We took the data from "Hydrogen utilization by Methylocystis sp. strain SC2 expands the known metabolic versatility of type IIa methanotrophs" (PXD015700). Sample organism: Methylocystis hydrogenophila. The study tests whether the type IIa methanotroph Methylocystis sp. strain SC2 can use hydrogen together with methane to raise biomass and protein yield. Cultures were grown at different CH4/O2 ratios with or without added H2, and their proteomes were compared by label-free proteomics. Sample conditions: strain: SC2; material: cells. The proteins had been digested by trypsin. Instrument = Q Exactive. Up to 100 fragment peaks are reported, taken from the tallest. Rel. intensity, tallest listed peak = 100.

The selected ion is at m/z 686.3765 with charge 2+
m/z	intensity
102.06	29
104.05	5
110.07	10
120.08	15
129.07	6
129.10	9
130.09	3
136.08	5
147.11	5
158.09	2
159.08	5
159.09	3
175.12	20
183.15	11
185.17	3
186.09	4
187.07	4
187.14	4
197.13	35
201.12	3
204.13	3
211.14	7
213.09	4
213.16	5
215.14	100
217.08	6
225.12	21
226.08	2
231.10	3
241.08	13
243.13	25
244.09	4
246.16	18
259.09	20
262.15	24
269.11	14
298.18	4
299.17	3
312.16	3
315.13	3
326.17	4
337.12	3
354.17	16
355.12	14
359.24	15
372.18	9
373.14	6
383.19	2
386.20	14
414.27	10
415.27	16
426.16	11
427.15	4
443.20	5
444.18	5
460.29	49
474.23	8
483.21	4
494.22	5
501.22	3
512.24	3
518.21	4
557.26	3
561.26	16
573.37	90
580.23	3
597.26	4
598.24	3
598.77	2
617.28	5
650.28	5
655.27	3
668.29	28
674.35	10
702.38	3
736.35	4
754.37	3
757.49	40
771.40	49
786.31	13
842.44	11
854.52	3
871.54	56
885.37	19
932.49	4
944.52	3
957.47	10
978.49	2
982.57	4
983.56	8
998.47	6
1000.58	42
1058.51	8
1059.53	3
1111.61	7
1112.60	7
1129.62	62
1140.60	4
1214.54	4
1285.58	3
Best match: EIEENAILTIAR (0.99)
Mods: none
Calculated mass: 1370.7405 Da
Precursor error: -1.5 ppm
Intensity explained: 60%
Bond coverage: 9 of 11
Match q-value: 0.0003
Stretches of unproven order: E1-I2, A6-I7
Peak labels: a1 at 102.06, y1-NH3 at 158.09, y1 at 175.12, int(NA) at 186.09, a2 at 215.14, b2-H2O at 225.12, int(EN-H2O) at 226.08, int(EE-CO) at 231.10, int(EE-H2O) at 241.08, b2 at 243.13, int(EN) at 244.09, y2 at 246.16, int(EE) at 259.09, int(NAI) at 299.17, int(ENA) at 315.13, b3-H2O at 354.17, int(EEN-H2O) at 355.12, y3 at 359.24, b3 at 372.18, int(EEN) at 373.14, int(EENA) at 444.18, y4 at 460.29, b4-H2O at 483.21, b4 at 501.22, y5 at 573.37, b5-H2O at 597.26, b6-H2O at 668.29, y7 at 757.49, y8-NH3 at 854.52, y8 at 871.54, y9-H2O at 982.57, y9-NH3 at 983.56, y9 at 1000.58, y10-H2O at 1111.61, y10-NH3 at 1112.60, y10 at 1129.62
Likely also present: MHPGMTMVLTDAPLSPDSR/3 at m/z 685.99, with y2 at 262.15, b2 at 269.11, y4 at 474.23, y5 at 561.26, b6 at 655.27, y6 at 674.35, y7 at 771.40, b7 at 786.31, y8 at 842.44, b8 at 885.37, b9 at 998.47, y10 at 1058.51, b11 at 1214.54, b12 at 1285.58